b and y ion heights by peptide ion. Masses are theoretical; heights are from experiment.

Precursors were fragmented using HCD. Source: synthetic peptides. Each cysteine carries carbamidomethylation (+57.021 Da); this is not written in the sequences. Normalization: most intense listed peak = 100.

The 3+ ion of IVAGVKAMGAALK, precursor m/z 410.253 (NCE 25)
  147.113 5 [y1]
  213.160 12 [b2]
  260.197 3 [y2]
  395.236 7 [y8(2+)]
  444.770 2 [y9(2+)]
  459.293 3 [y5]
  473.281 10 [y10(2+)]
  508.800 100 [y11(2+)]
  558.334 32 [y12(2+)]
  590.333 4 [y6]
  661.370 12 [y7]
  789.465 6 [y8]

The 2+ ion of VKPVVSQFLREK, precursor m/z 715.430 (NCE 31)
  147.113 2 [y1]
  228.171 7 [b2]
  424.292 1 [b4]
  432.257 2 [y3]
  503.788 4 [y8(2+)]
  545.341 2 [y4]
  553.322 2 [y9(2+)]
  601.848 100 [y10(2+)]
  665.896 9 [y11(2+)]
  692.409 4 [y5]
  820.468 3 [y6]
  907.500 16 [y7]
  1006.568 15 [y8]
  1105.636 4 [y9]
  1202.689 42 [y10]

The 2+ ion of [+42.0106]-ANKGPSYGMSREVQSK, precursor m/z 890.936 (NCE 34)
  147.113 4 [y1]
  228.098 13 [b2]
  234.145 15 [y2]
  356.193 9 [b3]
  362.203 8 [y3]
  413.214 39 [b4]
  461.272 6 [y4]
  510.267 2 [b5]
  590.314 3 [y5]
  592.790 2 [y10(2+)]
  597.299 4 [b6]
  660.804 4 [b12(2+)]
  684.832 10 [y12(2+)]
  710.338 2 [b13(2+)]
  713.343 35 [y13(2+)]
  746.416 4 [y6]
  760.362 5 [b7]
  774.367 12 [b14(2+)]
  777.391 30 [y14(2+)]
  817.384 4 [b8]
  817.883 10 [b15(2+)]
  833.448 10 [y7]
  834.412 16 [y15(2+)]
  964.488 6 [y8]
  1021.510 36 [y9]
  1184.573 16 [y10]
  1191.557 2 [b11]
  1271.605 10 [y11]
  1320.600 6 [b12]
  1368.658 74 [y12]
  1419.669 5 [b13]
  1425.679 100 [y13]
  1547.727 3 [b14]
  1553.774 3 [y14]

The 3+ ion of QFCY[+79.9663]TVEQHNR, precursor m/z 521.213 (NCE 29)
  175.119 12 [y1]
  213.614 11 [y3(2+)]
  276.134 10 [b2]
  277.643 6 [y4(2+)]
  289.162 26 [y2]
  342.165 20 [y5(2+)]
  391.699 18 [y6(2+)]
  426.221 52 [y3]
  442.223 41 [y7(2+)]
  554.279 51 [y4]
  563.737 87 [y8(2+)]
  643.753 100 [y9(2+)]
  683.322 71 [y5]
  717.287 14 [y10(2+)]
  780.242 2 [b5]
  782.390 18 [y6]
  883.438 13 [y7]
  1126.468 2 [y8]

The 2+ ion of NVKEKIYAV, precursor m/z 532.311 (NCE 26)
  118.086 10 [y1]
  189.123 39 [y2]
  214.119 46 [b2]
  352.187 11 [y3]
  425.755 42 [y7(2+)]
  438.253 17 [b7(2+)]
  465.271 13 [y4]
  473.771 39 [b8(2+)]
  475.289 16 [y8(2+)]
  593.366 9 [y5]
  599.351 9 [b5]
  712.435 23 [b6]
  722.408 32 [y6]
  850.503 100 [y7]
  875.499 26 [b7]
  946.536 11 [b8]

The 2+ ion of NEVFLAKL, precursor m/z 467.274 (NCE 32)
  132.102 15 [y1]
  244.093 100 [b2]
  260.197 74 [y2]
  296.197 7 [y5(2+)]
  331.234 71 [y3]
  343.161 44 [b3]
  345.731 1 [y6(2+)]
  444.318 40 [y4]
  490.230 5 [b4]
  591.386 92 [y5]
  603.314 1 [b5]
  690.455 40 [y6]
  819.497 7 [y7]

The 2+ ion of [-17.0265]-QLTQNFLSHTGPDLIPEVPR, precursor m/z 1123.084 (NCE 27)
  175.119 5 [y1]
  272.172 25 [y2]
  371.240 14 [y3]
  568.273 6 [b5]
  597.336 100 [y5]
  709.375 5 [y13(2+)]
  710.420 9 [y6]
  715.341 29 [b6]
  765.917 8 [y14(2+)]
  823.504 21 [y7]
  839.452 5 [y15(2+)]
  896.473 9 [y16(2+)]
  1035.583 8 [y9]
  1052.516 9 [b9]
  1092.605 27 [y10]
  1153.564 26 [b10]
  1193.652 25 [y11]
  1210.585 6 [b11]
  1330.711 15 [y12]
  1417.743 19 [y13]
  1422.665 18 [b13]
  1530.828 9 [y14]
  1535.749 11 [b14]
  1648.833 49 [b15]

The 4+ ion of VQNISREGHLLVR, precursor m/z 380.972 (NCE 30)
  175.119 57 [y1]
  228.134 13 [b2]
  274.187 34 [y2]
  319.211 14 [y5(2+)]
  342.177 1 [b3]
  347.722 11 [y6(2+)]
  356.209 9 [y9(3+)]
  387.271 96 [y3]
  393.903 7 [y10(3+)]
  412.243 10 [y7(2+)]
  431.918 16 [y11(3+)]
  490.293 16 [y8(2+)]
  500.355 100 [y4]
  533.809 99 [y9(2+)]
  590.352 57 [y10(2+)]
  637.414 7 [y5]
  647.373 30 [y11(2+)]
  694.436 3 [y6]
  823.478 7 [y7]
  884.458 3 [b8]

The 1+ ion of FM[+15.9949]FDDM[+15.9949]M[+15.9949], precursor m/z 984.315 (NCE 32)
  166.053 27 [y1]
  295.111 100 [b2]
  313.089 93 [y2]
  428.116 51 [y3]
  442.180 21 [b3]
  543.143 17 [y4]
  557.206 15 [b4]
  690.211 32 [y5]
  819.269 9 [b6]

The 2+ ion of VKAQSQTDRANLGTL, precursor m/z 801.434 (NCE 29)
  132.102 3 [y1]
  228.171 46 [b2]
  233.150 12 [y2]
  290.171 5 [y3]
  299.208 16 [b3]
  403.255 3 [y4]
  427.266 9 [b4]
  514.298 5 [b5]
  517.298 2 [y5]
  543.289 6 [b10(2+)]
  600.310 30 [b11(2+)]
  642.357 5 [b6]
  656.852 50 [b12(2+)]
  685.363 31 [b13(2+)]
  687.852 2 [y13(2+)]
  735.887 49 [b14(2+)]
  744.436 19 [y7]
  751.900 50 [y14(2+)]
  858.432 9 [b8]
  859.463 11 [y8]
  960.511 23 [y9]
  1014.533 6 [b9]
  1085.570 11 [b10]
  1088.569 19 [y10]
  1175.601 56 [y11]
  1199.613 11 [b11]
  1303.660 30 [y12]
  1312.697 5 [b12]
  1369.718 6 [b13]
  1374.697 100 [y13]

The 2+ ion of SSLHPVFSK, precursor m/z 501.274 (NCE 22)
  147.113 9 [y1]
  175.071 7 [b2]
  234.145 10 [y2]
  288.155 3 [b3]
  357.700 28 [y6(2+)]
  381.213 7 [y3]
  414.242 31 [y7(2+)]
  425.214 57 [b4]
  428.222 2 [b8(2+)]
  457.758 10 [y8(2+)]
  480.282 3 [y4]
  522.267 1 [b5]
  577.334 100 [y5]
  621.336 6 [b6]
  714.393 36 [y6]
  768.404 12 [b7]
  827.477 8 [y7]
  855.436 10 [b8]